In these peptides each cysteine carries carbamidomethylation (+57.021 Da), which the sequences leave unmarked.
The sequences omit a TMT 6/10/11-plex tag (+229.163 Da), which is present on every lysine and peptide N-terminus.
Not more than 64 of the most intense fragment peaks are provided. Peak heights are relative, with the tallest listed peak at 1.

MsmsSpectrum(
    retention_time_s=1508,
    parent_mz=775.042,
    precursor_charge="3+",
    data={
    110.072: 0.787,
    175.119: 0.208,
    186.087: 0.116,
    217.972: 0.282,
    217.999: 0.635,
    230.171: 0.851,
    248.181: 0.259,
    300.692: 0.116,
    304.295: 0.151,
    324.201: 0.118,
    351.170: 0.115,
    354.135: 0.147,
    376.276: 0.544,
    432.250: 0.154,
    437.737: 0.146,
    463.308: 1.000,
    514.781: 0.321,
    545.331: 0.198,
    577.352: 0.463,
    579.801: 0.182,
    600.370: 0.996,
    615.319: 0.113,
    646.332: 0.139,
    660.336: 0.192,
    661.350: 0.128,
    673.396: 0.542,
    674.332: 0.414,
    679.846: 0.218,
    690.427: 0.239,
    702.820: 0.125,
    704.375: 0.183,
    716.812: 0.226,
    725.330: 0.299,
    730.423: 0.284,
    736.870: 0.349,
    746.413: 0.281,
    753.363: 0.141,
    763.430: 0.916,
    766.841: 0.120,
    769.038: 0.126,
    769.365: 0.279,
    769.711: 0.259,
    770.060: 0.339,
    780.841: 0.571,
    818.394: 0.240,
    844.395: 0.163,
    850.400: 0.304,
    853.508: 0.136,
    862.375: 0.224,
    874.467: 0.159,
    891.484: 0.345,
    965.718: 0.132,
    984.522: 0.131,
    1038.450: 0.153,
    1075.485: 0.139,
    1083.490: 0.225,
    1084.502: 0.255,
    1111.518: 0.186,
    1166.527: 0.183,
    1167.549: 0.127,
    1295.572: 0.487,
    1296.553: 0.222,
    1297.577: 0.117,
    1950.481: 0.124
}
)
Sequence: LCSMEMGQEHQYHSK
Confidence: 99%
Other contenders: none found
Calculated mass: 2322.0961 Da
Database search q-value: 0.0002
Peak assignments:
imm H: 110.072
internal GQ: 186.087
tag ion: 230.171
y3++: 300.692
y1+: 376.276
y5-NH3++: 437.737
y2+: 463.308
y6++: 514.781
y3+: 600.370
b10++: 716.812
y4-NH3+: 746.413
y4+: 763.430
parent-H2O+++: 769.038
parent-NH3+++: 769.365
b11++: 780.841
b5+: 850.400
b12++: 862.375
y5-NH3+: 874.467
y5+: 891.484
b7+: 1038.450
b8+: 1166.527
b9+: 1295.572

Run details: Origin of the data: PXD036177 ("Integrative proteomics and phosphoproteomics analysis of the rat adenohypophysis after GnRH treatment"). Organism: Rattus norvegicus. Experimental condition: material: adenohypophysis; multiplexed conditions: negative control and GnRH (gonadorelin) treated. Protease: trypsin. Peptides were fragmented with HCD and the spectra were recorded on Q Exactive HF.